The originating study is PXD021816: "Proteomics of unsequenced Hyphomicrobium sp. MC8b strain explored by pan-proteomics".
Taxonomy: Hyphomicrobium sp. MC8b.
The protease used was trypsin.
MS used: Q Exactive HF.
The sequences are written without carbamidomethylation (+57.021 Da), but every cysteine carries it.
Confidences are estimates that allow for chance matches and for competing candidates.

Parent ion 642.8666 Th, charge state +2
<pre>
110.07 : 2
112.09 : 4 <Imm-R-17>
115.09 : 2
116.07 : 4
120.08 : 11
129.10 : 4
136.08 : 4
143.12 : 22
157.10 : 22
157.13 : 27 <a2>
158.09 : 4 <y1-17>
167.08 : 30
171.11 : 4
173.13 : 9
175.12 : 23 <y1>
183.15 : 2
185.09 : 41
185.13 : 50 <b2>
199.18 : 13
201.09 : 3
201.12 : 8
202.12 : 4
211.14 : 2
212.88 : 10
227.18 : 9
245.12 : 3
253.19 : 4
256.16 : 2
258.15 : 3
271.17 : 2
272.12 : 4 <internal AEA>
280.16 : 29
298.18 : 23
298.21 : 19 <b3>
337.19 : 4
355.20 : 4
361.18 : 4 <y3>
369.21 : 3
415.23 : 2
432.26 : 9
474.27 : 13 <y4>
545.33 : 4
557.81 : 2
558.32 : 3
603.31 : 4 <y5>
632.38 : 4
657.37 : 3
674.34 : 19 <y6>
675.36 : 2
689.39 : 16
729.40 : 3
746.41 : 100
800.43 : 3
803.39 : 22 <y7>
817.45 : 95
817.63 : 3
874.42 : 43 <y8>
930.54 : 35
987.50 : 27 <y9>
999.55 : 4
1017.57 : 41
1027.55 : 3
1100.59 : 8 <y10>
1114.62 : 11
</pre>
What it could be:
* ALLIAEAELGER: very likely
Modified residues: none; Elemental formula: C56H97N15O19; Calculated monoisotopic mass: 1283.7085 Da; Precursor error: +7.9 ppm; Share of listed intensity explained: 30%; Cleavages seen: 9 of 11; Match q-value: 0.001; Protein match: Thioredoxin reductase (SAMN04488557_1394, A0A1I7N5T9); Precursor neutral mass: 1283.719 Da